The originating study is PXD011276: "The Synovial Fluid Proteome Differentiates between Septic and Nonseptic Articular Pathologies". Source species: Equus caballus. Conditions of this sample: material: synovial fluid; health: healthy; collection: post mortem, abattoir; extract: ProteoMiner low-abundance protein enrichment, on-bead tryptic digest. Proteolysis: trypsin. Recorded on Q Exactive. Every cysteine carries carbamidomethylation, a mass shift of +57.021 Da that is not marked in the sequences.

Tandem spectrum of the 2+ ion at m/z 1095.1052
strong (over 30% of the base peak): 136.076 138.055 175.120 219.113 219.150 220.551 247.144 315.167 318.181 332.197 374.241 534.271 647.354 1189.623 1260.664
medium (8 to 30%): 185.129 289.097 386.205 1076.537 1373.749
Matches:
- VFALASNLIAIDSQVLCGAVK: highly likely, 90%
Modified residues: only the fixed ones
Molecular formula: C98H165N25O29S
Error: +1.5 ppm
Intensity explained: 82%
Bonds covered: 9 of 20
Protein match: Complement C3 (C3, A0A9L0RG95)
Protein's organism: Equus caballus
Order not fixed by the main ion series: V1-F2, L4-L8, D12-V15, G18-K21
Marked peaks: internal-AL = 185.13, internal-FA = 219.11, a2 = 219.15, b2 = 247.14, internal-CGA = 289.10, internal-SNL = 315.17, b3 = 318.18, internal-FAL = 332.20, y4 = 374.24, internal-LASN = 386.21, y5 = 534.27, y6 = 647.35, y10 = 1076.54, y11 = 1189.62, y12 = 1260.66, y13 = 1373.75